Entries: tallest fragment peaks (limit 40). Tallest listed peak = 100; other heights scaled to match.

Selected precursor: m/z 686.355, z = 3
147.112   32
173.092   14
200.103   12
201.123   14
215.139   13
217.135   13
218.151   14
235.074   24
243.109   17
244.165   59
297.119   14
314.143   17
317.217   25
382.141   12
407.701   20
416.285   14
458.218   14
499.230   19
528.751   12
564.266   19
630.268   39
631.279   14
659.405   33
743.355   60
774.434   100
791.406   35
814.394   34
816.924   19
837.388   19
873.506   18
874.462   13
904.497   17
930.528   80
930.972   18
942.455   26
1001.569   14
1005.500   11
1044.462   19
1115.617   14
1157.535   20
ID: MPC(+57.02)LQIAQNAGVDGSVVVAK
P(correct): 0.99
Elemental formula: C87H149N25O28S2; Calculated mass: 2056.0445 Da; Bonds covered: 13 of 19; Source protein: Heat shock protein 60 (100114031, A0A7M7G1E7); Residues: 471-490; Order taken from the database: M1-Q5, G14-V16
What each peak is:
147.112	y1
200.103	int AQ
201.123	y2-NH3
218.151	y2
243.109	int QN
314.143	int AQN
317.217	y3
416.285	y4
499.230	int PC(+57.02)LQ
630.268	b5
659.405	y7
743.355	b6
774.434	y8
814.394	b7
873.506	y9
930.528	y10
942.455	b8
1001.569	y11
1115.617	y12

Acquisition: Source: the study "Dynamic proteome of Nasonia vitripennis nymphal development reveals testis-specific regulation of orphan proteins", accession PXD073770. Sample source (organism): Nasonia vitripennis. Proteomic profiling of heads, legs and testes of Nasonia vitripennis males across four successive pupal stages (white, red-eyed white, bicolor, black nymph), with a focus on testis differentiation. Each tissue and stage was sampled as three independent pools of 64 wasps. The peptides come from proteins digested with trypsin. The mass spectrometer used for acquisition was Q Exactive HF.